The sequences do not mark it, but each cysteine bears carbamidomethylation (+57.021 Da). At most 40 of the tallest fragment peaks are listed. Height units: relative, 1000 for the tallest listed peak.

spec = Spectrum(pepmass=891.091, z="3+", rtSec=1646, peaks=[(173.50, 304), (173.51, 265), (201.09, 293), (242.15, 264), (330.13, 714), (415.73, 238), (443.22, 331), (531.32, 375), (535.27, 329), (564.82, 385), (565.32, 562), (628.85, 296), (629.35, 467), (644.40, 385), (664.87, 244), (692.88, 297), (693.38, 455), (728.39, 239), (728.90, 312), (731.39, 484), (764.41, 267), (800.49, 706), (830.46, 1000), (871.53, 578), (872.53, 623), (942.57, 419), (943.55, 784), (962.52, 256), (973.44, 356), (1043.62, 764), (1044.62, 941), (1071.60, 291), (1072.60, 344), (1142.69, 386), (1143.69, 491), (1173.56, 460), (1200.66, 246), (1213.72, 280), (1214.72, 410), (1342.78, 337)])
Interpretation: (ac)-SAEIEEATNAVNNLSINDSEQQPR
Assignment confidence: weak
Measured neutral mass: 2670.251 Da
Marked peaks: 201.09 b2 | 330.13 b3 | 443.22 b4 | 973.44 y8 | 1173.56 y10

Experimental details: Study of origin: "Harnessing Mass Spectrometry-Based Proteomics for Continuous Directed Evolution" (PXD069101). The sample was prepared from Saccharomyces cerevisiae. The sample: method: nano C18 LC, Orbitrap Fusion DDA, label-free. The peptides come from proteins digested with trypsin. Fragmentation mode: HCD.